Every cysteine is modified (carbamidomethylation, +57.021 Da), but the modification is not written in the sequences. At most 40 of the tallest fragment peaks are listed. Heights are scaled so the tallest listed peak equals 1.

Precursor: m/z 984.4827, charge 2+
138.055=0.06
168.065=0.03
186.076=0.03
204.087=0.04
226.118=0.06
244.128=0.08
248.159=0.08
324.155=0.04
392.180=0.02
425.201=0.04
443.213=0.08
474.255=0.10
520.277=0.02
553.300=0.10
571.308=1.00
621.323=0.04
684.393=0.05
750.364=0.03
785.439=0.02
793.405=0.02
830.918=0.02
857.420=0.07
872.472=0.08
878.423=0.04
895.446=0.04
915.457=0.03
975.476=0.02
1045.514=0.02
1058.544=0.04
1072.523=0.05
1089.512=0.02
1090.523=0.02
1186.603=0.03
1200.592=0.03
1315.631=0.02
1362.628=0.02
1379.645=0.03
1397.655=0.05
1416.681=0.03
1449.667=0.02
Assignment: YLDKTEQW[+31.9898]STLPPETK - 0.90
Mods: dioxidation on W8
Precursor error: -0.8 ppm
Matched intensity: 74%
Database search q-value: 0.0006
Precursor neutral mass: 1966.951 Da
Assigned peaks:
244.128,internal DK
248.159,y2
324.155,internal PPE
392.180,b3
425.201,internal PPET
474.255,y4
520.277,b4
553.300,y5-H2O
571.308,y5
621.323,b5
684.393,y6
750.364,b6
785.439,y7
872.472,y8
878.423,b7
975.476,parent-H2O²⁺
1072.523,y9-H2O
1200.592,y10-H2O
1379.645,b11-H2O
1397.655,b11

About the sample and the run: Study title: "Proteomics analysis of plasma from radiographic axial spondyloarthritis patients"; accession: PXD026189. The sample was prepared from Homo sapiens. Protease used: trypsin. Instrument: Q Exactive HF.